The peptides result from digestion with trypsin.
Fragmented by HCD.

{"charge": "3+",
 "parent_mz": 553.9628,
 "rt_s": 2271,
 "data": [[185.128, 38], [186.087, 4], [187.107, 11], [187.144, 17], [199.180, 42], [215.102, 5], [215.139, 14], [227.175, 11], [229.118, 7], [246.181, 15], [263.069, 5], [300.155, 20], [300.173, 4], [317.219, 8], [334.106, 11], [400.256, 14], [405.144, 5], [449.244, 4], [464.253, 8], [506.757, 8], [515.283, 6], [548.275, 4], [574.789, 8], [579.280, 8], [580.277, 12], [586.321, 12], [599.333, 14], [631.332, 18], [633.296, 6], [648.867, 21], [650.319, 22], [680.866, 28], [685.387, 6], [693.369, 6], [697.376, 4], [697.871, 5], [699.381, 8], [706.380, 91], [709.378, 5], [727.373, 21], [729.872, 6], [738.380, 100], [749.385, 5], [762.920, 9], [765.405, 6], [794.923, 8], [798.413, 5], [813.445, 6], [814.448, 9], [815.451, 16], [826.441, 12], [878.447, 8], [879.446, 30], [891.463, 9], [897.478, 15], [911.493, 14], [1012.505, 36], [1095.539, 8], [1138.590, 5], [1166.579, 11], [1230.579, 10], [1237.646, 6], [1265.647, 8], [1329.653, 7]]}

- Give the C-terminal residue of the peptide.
  Residue: lysine (K).

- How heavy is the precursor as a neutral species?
  Taking the proton mass 1.00728 off the m/z and then multiplying by 3 gives 1658.867 Da.

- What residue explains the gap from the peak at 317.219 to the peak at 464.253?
  The gap equals 147.034 and corresponds to methionine (M) with oxidation, which has a residue mass of 147.035.

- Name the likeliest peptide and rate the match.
  ALDVLRNEVADM[+15.9949]AVK (almost certain)

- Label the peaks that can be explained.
  246.18	y2+
317.22	y3+
464.25	y4+
579.28	y5+
650.32	y6+
749.39	y7+
574.79	y10++
631.33	y11++
680.87	y12++
738.38	y13++
794.92	y14++
185.13	b2+
300.16	b3+
911.49	b8+
400.26	y4-CH4SO+
515.28	y5-CH4SO+
586.32	y6-CH4SO+
633.30	y6-NH3+
685.39	y7-CH4SO+
599.33	y11-CH4SO++
648.87	y12-CH4SO++
706.38	y13-CH4SO++
729.87	y13-NH3++
762.92	y14-CH4SO++
334.11	internal ADM[+15.9949]
405.14	internal ADM[+15.9949]A

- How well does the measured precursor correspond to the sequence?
  With a calculated m/z of 553.9627, the error comes to +0.2 ppm.

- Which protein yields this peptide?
  ATP synthase subunit b (atpF, Q8KGE9), residues 130 to 144.

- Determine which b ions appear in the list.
  b2, b3 and b8.

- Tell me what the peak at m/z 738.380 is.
  m/z 738.380, ion y13++, the last 13 residues (DVLRNEVADMAVK), charge 2+.